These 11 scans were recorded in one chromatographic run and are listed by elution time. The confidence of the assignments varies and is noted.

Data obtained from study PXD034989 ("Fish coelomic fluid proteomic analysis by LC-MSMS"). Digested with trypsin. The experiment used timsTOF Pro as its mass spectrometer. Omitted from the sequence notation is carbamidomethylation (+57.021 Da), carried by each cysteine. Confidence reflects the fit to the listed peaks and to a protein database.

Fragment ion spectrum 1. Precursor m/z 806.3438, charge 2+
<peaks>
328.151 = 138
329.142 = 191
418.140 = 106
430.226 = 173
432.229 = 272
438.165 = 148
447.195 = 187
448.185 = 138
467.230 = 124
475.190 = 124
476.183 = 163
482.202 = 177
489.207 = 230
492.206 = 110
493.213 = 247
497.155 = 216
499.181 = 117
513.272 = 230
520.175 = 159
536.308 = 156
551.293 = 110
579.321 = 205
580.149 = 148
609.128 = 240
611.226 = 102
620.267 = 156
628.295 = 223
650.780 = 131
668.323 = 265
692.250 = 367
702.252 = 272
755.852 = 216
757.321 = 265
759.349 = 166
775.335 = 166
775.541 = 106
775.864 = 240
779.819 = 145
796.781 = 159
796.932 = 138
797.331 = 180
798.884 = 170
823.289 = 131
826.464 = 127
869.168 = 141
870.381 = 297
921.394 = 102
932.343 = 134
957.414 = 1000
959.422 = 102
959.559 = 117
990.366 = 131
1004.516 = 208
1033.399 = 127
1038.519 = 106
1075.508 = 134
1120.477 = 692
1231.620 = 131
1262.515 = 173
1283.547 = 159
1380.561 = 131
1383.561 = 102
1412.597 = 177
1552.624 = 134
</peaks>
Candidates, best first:
1. AQEYYSSDTGSEFK [90%]
Molecular formula: C70H98N16O28; Cleavages seen: 6 of 13; Precursor neutral mass: 1610.673 Da
Assignments:
<peaks>
328.151 = 138 <none>
329.142 = 191 <b3>
418.140 = 106 <none>
430.226 = 173 <none>
432.229 = 272 <none>
438.165 = 148 <none>
447.195 = 187 <none>
448.185 = 138 <none>
467.230 = 124 <none>
475.190 = 124 <none>
476.183 = 163 <none>
482.202 = 177 <none>
489.207 = 230 <none>
492.206 = 110 <b4>
493.213 = 247 <none>
497.155 = 216 <none>
499.181 = 117 <none>
513.272 = 230 <none>
520.175 = 159 <none>
536.308 = 156 <none>
551.293 = 110 <none>
579.321 = 205 <none>
580.149 = 148 <none>
609.128 = 240 <none>
611.226 = 102 <none>
620.267 = 156 <none>
628.295 = 223 <none>
650.780 = 131 <none>
668.323 = 265 <y6>
692.250 = 367 <none>
702.252 = 272 <none>
755.852 = 216 <none>
757.321 = 265 <none>
759.349 = 166 <none>
775.335 = 166 <none>
775.541 = 106 <none>
775.864 = 240 <none>
779.819 = 145 <none>
796.781 = 159 <none>
796.932 = 138 <none>
797.331 = 180 <p-H2O++>
798.884 = 170 <none>
823.289 = 131 <none>
826.464 = 127 <none>
869.168 = 141 <none>
870.381 = 297 <y8>
921.394 = 102 <none>
932.343 = 134 <none>
957.414 = 1000 <y9>
959.422 = 102 <none>
959.559 = 117 <none>
990.366 = 131 <none>
1004.516 = 208 <none>
1033.399 = 127 <none>
1038.519 = 106 <none>
1075.508 = 134 <none>
1120.477 = 692 <y10>
1231.620 = 131 <none>
1262.515 = 173 <none>
1283.547 = 159 <y11>
1380.561 = 131 <none>
1383.561 = 102 <none>
1412.597 = 177 <y12>
1552.624 = 134 <none>
</peaks>

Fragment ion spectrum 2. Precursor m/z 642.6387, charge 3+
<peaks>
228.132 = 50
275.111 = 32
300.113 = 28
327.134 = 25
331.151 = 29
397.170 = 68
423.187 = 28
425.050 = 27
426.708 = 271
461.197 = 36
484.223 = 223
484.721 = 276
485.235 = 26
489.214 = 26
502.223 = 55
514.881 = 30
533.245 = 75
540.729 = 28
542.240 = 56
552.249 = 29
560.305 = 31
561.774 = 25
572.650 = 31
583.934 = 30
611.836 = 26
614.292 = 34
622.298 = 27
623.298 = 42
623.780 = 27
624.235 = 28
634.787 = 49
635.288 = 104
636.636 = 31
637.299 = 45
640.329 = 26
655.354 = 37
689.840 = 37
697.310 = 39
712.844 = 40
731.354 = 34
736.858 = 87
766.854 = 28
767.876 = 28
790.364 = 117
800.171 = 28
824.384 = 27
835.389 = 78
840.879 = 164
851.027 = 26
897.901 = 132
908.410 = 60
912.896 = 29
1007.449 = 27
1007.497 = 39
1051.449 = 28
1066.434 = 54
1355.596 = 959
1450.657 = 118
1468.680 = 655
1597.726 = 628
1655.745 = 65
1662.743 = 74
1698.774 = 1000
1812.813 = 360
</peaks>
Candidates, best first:
1. LNTELSSVDDRYPTCR [99%]
Molecular formula: C79H128N24O30S; Cleavages seen: 9 of 15; Precursor neutral mass: 1924.894 Da
Assignments:
<peaks>
228.132 = 50 <b2>
275.111 = 32 <none>
300.113 = 28 <none>
327.134 = 25 <none>
331.151 = 29 <none>
397.170 = 68 <none>
423.187 = 28 <none>
425.050 = 27 <none>
426.708 = 271 <y6++>
461.197 = 36 <none>
484.223 = 223 <y7++>
484.721 = 276 <none>
485.235 = 26 <none>
489.214 = 26 <none>
502.223 = 55 <none>
514.881 = 30 <none>
533.245 = 75 <y4>
540.729 = 28 <none>
542.240 = 56 <none>
552.249 = 29 <none>
560.305 = 31 <none>
561.774 = 25 <none>
572.650 = 31 <none>
583.934 = 30 <none>
611.836 = 26 <none>
614.292 = 34 <none>
622.298 = 27 <none>
623.298 = 42 <none>
623.780 = 27 <none>
624.235 = 28 <none>
634.787 = 49 <y10++>
635.288 = 104 <none>
636.636 = 31 <p-H2O+++>
637.299 = 45 <none>
640.329 = 26 <b6-H2O>
655.354 = 37 <none>
689.840 = 37 <none>
697.310 = 39 <none>
712.844 = 40 <none>
731.354 = 34 <none>
736.858 = 87 <b13-H2O++>
766.854 = 28 <none>
767.876 = 28 <none>
790.364 = 117 <y13-H2O++>
800.171 = 28 <none>
824.384 = 27 <none>
835.389 = 78 <y6-NH3>
840.879 = 164 <y14-H2O++>
851.027 = 26 <none>
897.901 = 132 <y15-H2O++>
908.410 = 60 <none>
912.896 = 29 <none>
1007.449 = 27 <none>
1007.497 = 39 <none>
1051.449 = 28 <none>
1066.434 = 54 <none>
1355.596 = 959 <y11>
1450.657 = 118 <y12-H2O>
1468.680 = 655 <y12>
1597.726 = 628 <y13>
1655.745 = 65 <none>
1662.743 = 74 <none>
1698.774 = 1000 <y14>
1812.813 = 360 <y15>
</peaks>

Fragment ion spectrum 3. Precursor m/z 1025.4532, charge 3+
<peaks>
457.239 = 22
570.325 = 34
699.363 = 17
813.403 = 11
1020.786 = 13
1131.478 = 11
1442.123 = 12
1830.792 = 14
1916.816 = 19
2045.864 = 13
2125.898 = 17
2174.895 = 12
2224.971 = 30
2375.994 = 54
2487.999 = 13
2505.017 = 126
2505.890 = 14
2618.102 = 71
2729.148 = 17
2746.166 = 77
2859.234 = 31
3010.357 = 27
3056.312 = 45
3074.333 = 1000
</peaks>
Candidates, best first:
1. SGALQIENSEESDQGKYECVAM(ox)NNAGTR [90%]
Molecular formula: C122H196N38O51S2; Cleavages seen: 11 of 27; Precursor neutral mass: 3073.338 Da
Assignments:
<peaks>
457.239 = 22 <b5>
570.325 = 34 <b6>
699.363 = 17 <b7>
813.403 = 11 <b8>
1020.786 = 13 <none>
1131.478 = 11 <y20++>
1442.123 = 12 <b27-NH3++>
1830.792 = 14 <none>
1916.816 = 19 <y17>
2045.864 = 13 <y18>
2125.898 = 17 <b19>
2174.895 = 12 <y19>
2224.971 = 30 <b20>
2375.994 = 54 <y21>
2487.999 = 13 <y22-NH3>
2505.017 = 126 <y22>
2505.890 = 14 <none>
2618.102 = 71 <y23>
2729.148 = 17 <y24-NH3>
2746.166 = 77 <y24>
2859.234 = 31 <y25>
3010.357 = 27 <none>
3056.312 = 45 <none>
3074.333 = 1000 <p>
</peaks>

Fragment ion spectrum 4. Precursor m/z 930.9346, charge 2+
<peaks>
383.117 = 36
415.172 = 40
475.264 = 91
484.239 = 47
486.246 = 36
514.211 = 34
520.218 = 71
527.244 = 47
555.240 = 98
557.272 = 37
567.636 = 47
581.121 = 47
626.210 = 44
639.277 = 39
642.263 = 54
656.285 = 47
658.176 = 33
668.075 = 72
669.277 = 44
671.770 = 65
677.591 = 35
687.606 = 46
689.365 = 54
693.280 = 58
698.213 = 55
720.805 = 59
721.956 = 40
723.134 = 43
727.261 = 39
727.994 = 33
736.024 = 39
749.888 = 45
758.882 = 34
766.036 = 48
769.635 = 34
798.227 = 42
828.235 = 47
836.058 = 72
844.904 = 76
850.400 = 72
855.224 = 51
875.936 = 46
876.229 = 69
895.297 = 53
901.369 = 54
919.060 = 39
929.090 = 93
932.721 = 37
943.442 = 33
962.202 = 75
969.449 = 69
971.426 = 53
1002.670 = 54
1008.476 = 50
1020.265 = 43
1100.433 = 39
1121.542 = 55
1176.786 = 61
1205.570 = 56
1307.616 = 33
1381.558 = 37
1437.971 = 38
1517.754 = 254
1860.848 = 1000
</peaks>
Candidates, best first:
1. GDGDPLTGQETTDVSAAAR [90%]
Molecular formula: C74H121N23O33; Cleavages seen: 5 of 18; Precursor neutral mass: 1859.855 Da
Assignments:
<peaks>
383.117 = 36 <none>
415.172 = 40 <none>
475.264 = 91 <y5>
484.239 = 47 <none>
486.246 = 36 <none>
514.211 = 34 <none>
520.218 = 71 <none>
527.244 = 47 <a6>
555.240 = 98 <b6>
557.272 = 37 <none>
567.636 = 47 <none>
581.121 = 47 <none>
626.210 = 44 <none>
639.277 = 39 <none>
642.263 = 54 <none>
656.285 = 47 <b7>
658.176 = 33 <none>
668.075 = 72 <none>
669.277 = 44 <none>
671.770 = 65 <none>
677.591 = 35 <none>
687.606 = 46 <none>
689.365 = 54 <none>
693.280 = 58 <none>
698.213 = 55 <none>
720.805 = 59 <none>
721.956 = 40 <none>
723.134 = 43 <none>
727.261 = 39 <none>
727.994 = 33 <none>
736.024 = 39 <none>
749.888 = 45 <none>
758.882 = 34 <y15++>
766.036 = 48 <none>
769.635 = 34 <none>
798.227 = 42 <none>
828.235 = 47 <none>
836.058 = 72 <none>
844.904 = 76 <y17++>
850.400 = 72 <none>
855.224 = 51 <none>
875.936 = 46 <none>
876.229 = 69 <none>
895.297 = 53 <none>
901.369 = 54 <none>
919.060 = 39 <none>
929.090 = 93 <none>
932.721 = 37 <none>
943.442 = 33 <none>
962.202 = 75 <none>
969.449 = 69 <none>
971.426 = 53 <none>
1002.670 = 54 <none>
1008.476 = 50 <none>
1020.265 = 43 <none>
1100.433 = 39 <none>
1121.542 = 55 <none>
1176.786 = 61 <none>
1205.570 = 56 <y12>
1307.616 = 33 <none>
1381.558 = 37 <none>
1437.971 = 38 <none>
1517.754 = 254 <none>
1860.848 = 1000 <p>
</peaks>

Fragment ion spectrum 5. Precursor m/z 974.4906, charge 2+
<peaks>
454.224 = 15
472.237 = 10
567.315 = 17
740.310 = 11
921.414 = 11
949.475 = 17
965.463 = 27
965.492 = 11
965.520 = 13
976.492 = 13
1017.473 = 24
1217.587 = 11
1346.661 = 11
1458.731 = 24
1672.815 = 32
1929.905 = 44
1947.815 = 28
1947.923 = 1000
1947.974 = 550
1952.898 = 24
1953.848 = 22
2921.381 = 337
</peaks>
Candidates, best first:
1. STTLSIQVTPEVDCNRK [60%]
Precursor neutral mass: 1946.967 Da
Assignments:
<peaks>
454.224 = 15 <none>
472.237 = 10 <b5-H2O>
567.315 = 17 <none>
740.310 = 11 <none>
921.414 = 11 <none>
949.475 = 17 <none>
965.463 = 27 <none>
965.492 = 11 <p-H2O++>
965.520 = 13 <none>
976.492 = 13 <none>
1017.473 = 24 <y8>
1217.587 = 11 <y10>
1346.661 = 11 <none>
1458.731 = 24 <y12>
1672.815 = 32 <none>
1929.905 = 44 <none>
1947.815 = 28 <none>
1947.923 = 1000 <none>
1947.974 = 550 <p>
1952.898 = 24 <none>
1953.848 = 22 <none>
2921.381 = 337 <none>
</peaks>

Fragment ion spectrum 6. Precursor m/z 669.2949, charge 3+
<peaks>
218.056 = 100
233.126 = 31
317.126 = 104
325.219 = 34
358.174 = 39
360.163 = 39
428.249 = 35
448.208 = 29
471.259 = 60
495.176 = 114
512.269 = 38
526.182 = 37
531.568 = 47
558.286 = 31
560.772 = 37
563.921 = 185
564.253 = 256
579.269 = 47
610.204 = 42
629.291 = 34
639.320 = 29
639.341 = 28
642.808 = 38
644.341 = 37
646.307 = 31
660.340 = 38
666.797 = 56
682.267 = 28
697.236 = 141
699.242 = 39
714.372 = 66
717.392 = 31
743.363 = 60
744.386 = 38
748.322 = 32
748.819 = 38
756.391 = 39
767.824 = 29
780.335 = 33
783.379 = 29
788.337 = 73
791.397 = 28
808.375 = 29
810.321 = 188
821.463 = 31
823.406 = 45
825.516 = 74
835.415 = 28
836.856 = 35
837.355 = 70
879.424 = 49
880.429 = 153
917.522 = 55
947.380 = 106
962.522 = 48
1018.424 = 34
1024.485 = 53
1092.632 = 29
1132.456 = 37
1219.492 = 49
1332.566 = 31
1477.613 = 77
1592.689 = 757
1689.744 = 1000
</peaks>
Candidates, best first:
1. CGVPPYLSNAHLSDCCR [99%]
Molecular formula: C82H128N26O27S3; Cleavages seen: 13 of 16; Precursor neutral mass: 2004.863 Da
Assignments:
<peaks>
218.056 = 100 <b2>
233.126 = 31 <none>
317.126 = 104 <b3>
325.219 = 34 <none>
358.174 = 39 <internal-PPY>
360.163 = 39 <none>
428.249 = 35 <none>
448.208 = 29 <none>
471.259 = 60 <internal-PPYL>
495.176 = 114 <y3>
512.269 = 38 <none>
526.182 = 37 <none>
531.568 = 47 <none>
558.286 = 31 <internal-PPYLS>
560.772 = 37 <none>
563.921 = 185 <y14+++>
564.253 = 256 <y14+++ M+1>
579.269 = 47 <none>
610.204 = 42 <y4>
629.291 = 34 <none>
639.320 = 29 <none>
639.341 = 28 <none>
642.808 = 38 <none>
644.341 = 37 <none>
646.307 = 31 <b12-H2O++>
660.340 = 38 <none>
666.797 = 56 <y11++>
682.267 = 28 <none>
697.236 = 141 <y5>
699.242 = 39 <none>
714.372 = 66 <none>
717.392 = 31 <none>
743.363 = 60 <none>
744.386 = 38 <none>
748.322 = 32 <y12++>
748.819 = 38 <y12++ M+1>
756.391 = 39 <none>
767.824 = 29 <none>
780.335 = 33 <none>
783.379 = 29 <none>
788.337 = 73 <y13-NH3++>
791.397 = 28 <none>
808.375 = 29 <none>
810.321 = 188 <y6>
821.463 = 31 <none>
823.406 = 45 <none>
825.516 = 74 <none>
835.415 = 28 <none>
836.856 = 35 <y14-NH3++>
837.355 = 70 <y14-NH3++ M+1>
879.424 = 49 <none>
880.429 = 153 <none>
917.522 = 55 <none>
947.380 = 106 <y7>
962.522 = 48 <none>
1018.424 = 34 <y8>
1024.485 = 53 <none>
1092.632 = 29 <none>
1132.456 = 37 <y9>
1219.492 = 49 <y10>
1332.566 = 31 <y11>
1477.613 = 77 <y12-H2O>
1592.689 = 757 <y13>
1689.744 = 1000 <y14>
</peaks>

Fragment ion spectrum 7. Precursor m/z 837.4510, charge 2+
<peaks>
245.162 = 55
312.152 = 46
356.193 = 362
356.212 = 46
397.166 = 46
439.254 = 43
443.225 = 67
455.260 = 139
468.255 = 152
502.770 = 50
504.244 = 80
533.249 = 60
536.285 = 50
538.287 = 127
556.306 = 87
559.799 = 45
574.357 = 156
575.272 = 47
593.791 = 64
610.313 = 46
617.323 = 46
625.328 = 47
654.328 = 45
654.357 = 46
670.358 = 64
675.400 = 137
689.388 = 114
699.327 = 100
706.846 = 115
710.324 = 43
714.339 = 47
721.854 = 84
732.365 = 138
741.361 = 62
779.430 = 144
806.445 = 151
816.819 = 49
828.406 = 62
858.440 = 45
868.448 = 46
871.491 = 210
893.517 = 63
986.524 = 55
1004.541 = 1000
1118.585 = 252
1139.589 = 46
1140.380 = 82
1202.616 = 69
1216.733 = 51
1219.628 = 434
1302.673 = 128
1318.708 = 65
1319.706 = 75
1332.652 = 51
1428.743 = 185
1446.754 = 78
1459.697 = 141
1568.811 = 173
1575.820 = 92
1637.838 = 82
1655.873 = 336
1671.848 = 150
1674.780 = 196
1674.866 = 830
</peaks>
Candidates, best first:
1. NLQVTNPTMTTLNVK [99%]
Molecular formula: C71H124N20O24S; Cleavages seen: 9 of 14; Precursor neutral mass: 1672.887 Da
Assignments:
<peaks>
245.162 = 55 <none>
312.152 = 46 <none>
356.193 = 362 <b3>
356.212 = 46 <none>
397.166 = 46 <none>
439.254 = 43 <none>
443.225 = 67 <internal-QVTN>
455.260 = 139 <b4>
468.255 = 152 <none>
502.770 = 50 <y9++>
504.244 = 80 <none>
533.249 = 60 <none>
536.285 = 50 <none>
538.287 = 127 <none>
556.306 = 87 <b5>
559.799 = 45 <y10++>
574.357 = 156 <y5>
575.272 = 47 <none>
593.791 = 64 <none>
610.313 = 46 <y11++>
617.323 = 46 <none>
625.328 = 47 <none>
654.328 = 45 <none>
654.357 = 46 <none>
670.358 = 64 <b6>
675.400 = 137 <y6>
689.388 = 114 <none>
699.327 = 100 <none>
706.846 = 115 <none>
710.324 = 43 <none>
714.339 = 47 <none>
721.854 = 84 <none>
732.365 = 138 <none>
741.361 = 62 <none>
779.430 = 144 <none>
806.445 = 151 <y7>
816.819 = 49 <none>
828.406 = 62 <none>
858.440 = 45 <none>
868.448 = 46 <b8>
871.491 = 210 <none>
893.517 = 63 <none>
986.524 = 55 <y9-H2O>
1004.541 = 1000 <y9>
1118.585 = 252 <y10>
1139.589 = 46 <none>
1140.380 = 82 <none>
1202.616 = 69 <y11-NH3>
1216.733 = 51 <none>
1219.628 = 434 <y11>
1302.673 = 128 <none>
1318.708 = 65 <y12>
1319.706 = 75 <y12 M+1>
1332.652 = 51 <none>
1428.743 = 185 <b13>
1446.754 = 78 <y13>
1459.697 = 141 <none>
1568.811 = 173 <none>
1575.820 = 92 <none>
1637.838 = 82 <none>
1655.873 = 336 <none>
1671.848 = 150 <none>
1674.780 = 196 <none>
1674.866 = 830 <none>
</peaks>

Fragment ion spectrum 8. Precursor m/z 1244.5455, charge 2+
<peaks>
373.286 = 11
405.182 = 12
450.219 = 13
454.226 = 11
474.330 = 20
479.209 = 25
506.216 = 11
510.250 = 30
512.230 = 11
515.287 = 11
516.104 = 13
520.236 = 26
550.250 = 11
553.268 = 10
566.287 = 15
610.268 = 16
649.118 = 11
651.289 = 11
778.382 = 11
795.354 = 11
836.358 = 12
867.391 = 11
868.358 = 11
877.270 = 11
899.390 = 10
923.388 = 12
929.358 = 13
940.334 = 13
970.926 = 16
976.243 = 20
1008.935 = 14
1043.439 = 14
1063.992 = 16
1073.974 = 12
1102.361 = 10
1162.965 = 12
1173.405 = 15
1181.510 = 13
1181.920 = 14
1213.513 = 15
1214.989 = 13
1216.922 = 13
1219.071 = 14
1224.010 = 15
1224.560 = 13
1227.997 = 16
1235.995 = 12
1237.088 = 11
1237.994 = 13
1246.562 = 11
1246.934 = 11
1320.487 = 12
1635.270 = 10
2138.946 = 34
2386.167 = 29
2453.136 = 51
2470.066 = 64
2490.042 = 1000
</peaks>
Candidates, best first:
1. FMAQATSEGSSEYYEDM(ox)ATLLK [55%]
Precursor neutral mass: 2487.076 Da
Assignments:
<peaks>
373.286 = 11 <y3>
405.182 = 12 <none>
450.219 = 13 <none>
454.226 = 11 <none>
474.330 = 20 <y4>
479.209 = 25 <none>
506.216 = 11 <none>
510.250 = 30 <none>
512.230 = 11 <none>
515.287 = 11 <none>
516.104 = 13 <none>
520.236 = 26 <none>
550.250 = 11 <none>
553.268 = 10 <none>
566.287 = 15 <none>
610.268 = 16 <none>
649.118 = 11 <none>
651.289 = 11 <none>
778.382 = 11 <none>
795.354 = 11 <none>
836.358 = 12 <none>
867.391 = 11 <y15-H2O++>
868.358 = 11 <none>
877.270 = 11 <none>
899.390 = 10 <none>
923.388 = 12 <b9>
929.358 = 13 <none>
940.334 = 13 <none>
970.926 = 16 <none>
976.243 = 20 <none>
1008.935 = 14 <none>
1043.439 = 14 <none>
1063.992 = 16 <none>
1073.974 = 12 <none>
1102.361 = 10 <none>
1162.965 = 12 <none>
1173.405 = 15 <none>
1181.510 = 13 <none>
1181.920 = 14 <none>
1213.513 = 15 <none>
1214.989 = 13 <none>
1216.922 = 13 <none>
1219.071 = 14 <none>
1224.010 = 15 <none>
1224.560 = 13 <none>
1227.997 = 16 <none>
1235.995 = 12 <none>
1237.088 = 11 <none>
1237.994 = 13 <none>
1246.562 = 11 <none>
1246.934 = 11 <none>
1320.487 = 12 <none>
1635.270 = 10 <none>
2138.946 = 34 <y19>
2386.167 = 29 <none>
2453.136 = 51 <none>
2470.066 = 64 <none>
2490.042 = 1000 <none>
</peaks>

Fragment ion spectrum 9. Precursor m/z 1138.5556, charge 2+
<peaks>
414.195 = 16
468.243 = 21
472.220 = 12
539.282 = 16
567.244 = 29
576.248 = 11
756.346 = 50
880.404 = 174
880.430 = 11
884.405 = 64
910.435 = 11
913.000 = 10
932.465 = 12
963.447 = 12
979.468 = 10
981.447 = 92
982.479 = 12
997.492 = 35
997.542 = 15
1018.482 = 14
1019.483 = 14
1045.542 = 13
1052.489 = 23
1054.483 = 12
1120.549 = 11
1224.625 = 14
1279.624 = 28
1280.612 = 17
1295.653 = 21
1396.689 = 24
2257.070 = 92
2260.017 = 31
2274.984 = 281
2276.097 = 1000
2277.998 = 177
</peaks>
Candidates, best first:
1. ADVQGGDLQINLATPEDAGTYK [90%]
Molecular formula: C97H154N26O37; Cleavages seen: 9 of 21; Precursor neutral mass: 2275.097 Da
Assignments:
<peaks>
414.195 = 16 <b4>
468.243 = 21 <y4>
472.220 = 12 <none>
539.282 = 16 <y5>
567.244 = 29 <none>
576.248 = 11 <none>
756.346 = 50 <b8>
880.404 = 174 <y8>
880.430 = 11 <none>
884.405 = 64 <b9>
910.435 = 11 <none>
913.000 = 10 <none>
932.465 = 12 <none>
963.447 = 12 <y9-H2O>
979.468 = 10 <b10-H2O>
981.447 = 92 <y9>
982.479 = 12 <none>
997.492 = 35 <b10>
997.542 = 15 <none>
1018.482 = 14 <none>
1019.483 = 14 <none>
1045.542 = 13 <none>
1052.489 = 23 <y10>
1054.483 = 12 <none>
1120.549 = 11 <none>
1224.625 = 14 <b12>
1279.624 = 28 <y12>
1280.612 = 17 <none>
1295.653 = 21 <b13>
1396.689 = 24 <b14>
2257.070 = 92 <none>
2260.017 = 31 <none>
2274.984 = 281 <none>
2276.097 = 1000 <p>
2277.998 = 177 <none>
</peaks>

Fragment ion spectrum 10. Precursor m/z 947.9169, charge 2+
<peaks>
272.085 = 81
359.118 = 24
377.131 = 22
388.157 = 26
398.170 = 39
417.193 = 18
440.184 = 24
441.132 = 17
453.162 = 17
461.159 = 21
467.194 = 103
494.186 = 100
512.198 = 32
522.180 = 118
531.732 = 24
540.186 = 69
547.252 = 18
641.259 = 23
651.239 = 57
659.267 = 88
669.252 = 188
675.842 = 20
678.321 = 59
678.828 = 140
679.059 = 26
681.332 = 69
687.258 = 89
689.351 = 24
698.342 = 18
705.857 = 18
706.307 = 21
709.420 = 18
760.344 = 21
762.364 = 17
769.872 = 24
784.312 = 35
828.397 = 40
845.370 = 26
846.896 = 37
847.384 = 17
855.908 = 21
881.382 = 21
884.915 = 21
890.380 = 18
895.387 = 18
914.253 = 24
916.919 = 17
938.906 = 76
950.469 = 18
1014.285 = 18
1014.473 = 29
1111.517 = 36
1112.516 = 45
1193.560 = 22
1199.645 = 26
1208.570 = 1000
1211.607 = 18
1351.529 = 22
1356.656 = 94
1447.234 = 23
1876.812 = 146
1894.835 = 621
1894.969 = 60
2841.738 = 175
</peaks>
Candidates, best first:
1. SDSSYFPPGEFFSHYK [99%]
Molecular formula: C90H115N19O27; Cleavages seen: 8 of 15; Precursor neutral mass: 1893.819 Da
Assignments:
<peaks>
272.085 = 81 <b3-H2O>
359.118 = 24 <b4-H2O>
377.131 = 22 <b4>
388.157 = 26 <internal-SHY>
398.170 = 39 <internal-SYF>
417.193 = 18 <none>
440.184 = 24 <none>
441.132 = 17 <none>
453.162 = 17 <internal-DSSY>
461.159 = 21 <none>
467.194 = 103 <none>
494.186 = 100 <none>
512.198 = 32 <a5>
522.180 = 118 <b5-H2O>
531.732 = 24 <none>
540.186 = 69 <b5>
547.252 = 18 <y9-H2O++>
641.259 = 23 <none>
651.239 = 57 <none>
659.267 = 88 <a6>
669.252 = 188 <b6-H2O>
675.842 = 20 <none>
678.321 = 59 <y11++>
678.828 = 140 <none>
679.059 = 26 <none>
681.332 = 69 <y5>
687.258 = 89 <b6>
689.351 = 24 <none>
698.342 = 18 <none>
705.857 = 18 <none>
706.307 = 21 <none>
709.420 = 18 <none>
760.344 = 21 <none>
762.364 = 17 <none>
769.872 = 24 <none>
784.312 = 35 <b7>
828.397 = 40 <y6>
845.370 = 26 <none>
846.896 = 37 <y14++>
847.384 = 17 <none>
855.908 = 21 <none>
881.382 = 21 <b8>
884.915 = 21 <none>
890.380 = 18 <none>
895.387 = 18 <y15-H2O++>
914.253 = 24 <none>
916.919 = 17 <none>
938.906 = 76 <p-H2O++>
950.469 = 18 <none>
1014.285 = 18 <none>
1014.473 = 29 <y8>
1111.517 = 36 <y9>
1112.516 = 45 <y9 M+1>
1193.560 = 22 <none>
1199.645 = 26 <none>
1208.570 = 1000 <y10>
1211.607 = 18 <none>
1351.529 = 22 <none>
1356.656 = 94 <none>
1447.234 = 23 <none>
1876.812 = 146 <none>
1894.835 = 621 <none>
1894.969 = 60 <none>
2841.738 = 175 <none>
</peaks>

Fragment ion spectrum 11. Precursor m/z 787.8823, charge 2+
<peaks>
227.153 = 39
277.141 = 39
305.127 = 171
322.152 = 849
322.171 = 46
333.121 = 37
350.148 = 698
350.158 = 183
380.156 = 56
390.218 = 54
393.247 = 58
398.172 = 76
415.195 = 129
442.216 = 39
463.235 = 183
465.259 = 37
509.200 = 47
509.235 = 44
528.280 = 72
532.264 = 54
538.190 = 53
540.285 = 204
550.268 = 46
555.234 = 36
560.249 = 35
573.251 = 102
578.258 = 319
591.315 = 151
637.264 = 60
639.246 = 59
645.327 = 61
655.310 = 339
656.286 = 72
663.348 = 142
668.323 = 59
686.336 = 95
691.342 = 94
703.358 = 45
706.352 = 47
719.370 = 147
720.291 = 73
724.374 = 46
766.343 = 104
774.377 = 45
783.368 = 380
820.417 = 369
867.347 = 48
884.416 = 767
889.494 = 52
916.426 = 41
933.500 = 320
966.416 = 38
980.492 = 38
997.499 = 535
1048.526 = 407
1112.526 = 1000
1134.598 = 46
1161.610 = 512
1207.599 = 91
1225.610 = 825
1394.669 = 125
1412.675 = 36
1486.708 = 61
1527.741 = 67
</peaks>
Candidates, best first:
1. YWLDLTQDM(ox)FVK [99%]
Molecular formula: C74H107N15O21S; Cleavages seen: 9 of 11; Precursor neutral mass: 1573.750 Da
Assignments:
<peaks>
227.153 = 39 <none>
277.141 = 39 <none>
305.127 = 171 <none>
322.152 = 849 <a2>
322.171 = 46 <none>
333.121 = 37 <none>
350.148 = 698 <b2>
350.158 = 183 <none>
380.156 = 56 <none>
390.218 = 54 <none>
393.247 = 58 <y3>
398.172 = 76 <none>
415.195 = 129 <internal-WLD>
442.216 = 39 <none>
463.235 = 183 <b3>
465.259 = 37 <none>
509.200 = 47 <none>
509.235 = 44 <none>
528.280 = 72 <internal-WLDL>
532.264 = 54 <none>
538.190 = 53 <none>
540.285 = 204 <y4>
550.268 = 46 <a4>
555.234 = 36 <none>
560.249 = 35 <b4-H2O>
573.251 = 102 <none>
578.258 = 319 <b4>
591.315 = 151 <y5-CH4SO>
637.264 = 60 <none>
639.246 = 59 <none>
645.327 = 61 <none>
655.310 = 339 <y5>
656.286 = 72 <none>
663.348 = 142 <a5>
668.323 = 59 <none>
686.336 = 95 <none>
691.342 = 94 <b5>
703.358 = 45 <none>
706.352 = 47 <y11++>
719.370 = 147 <y6-CH4SO>
720.291 = 73 <none>
724.374 = 46 <none>
766.343 = 104 <y6-NH3>
774.377 = 45 <b6-H2O>
783.368 = 380 <y6>
820.417 = 369 <y7-CH4SO>
867.347 = 48 <none>
884.416 = 767 <y7>
889.494 = 52 <none>
916.426 = 41 <none>
933.500 = 320 <y8-CH4SO>
966.416 = 38 <none>
980.492 = 38 <none>
997.499 = 535 <y8>
1048.526 = 407 <y9-CH4SO>
1112.526 = 1000 <y9>
1134.598 = 46 <none>
1161.610 = 512 <y10-CH4SO>
1207.599 = 91 <y10-H2O>
1225.610 = 825 <y10>
1394.669 = 125 <y11-NH3>
1412.675 = 36 <none>
1486.708 = 61 <none>
1527.741 = 67 <none>
</peaks>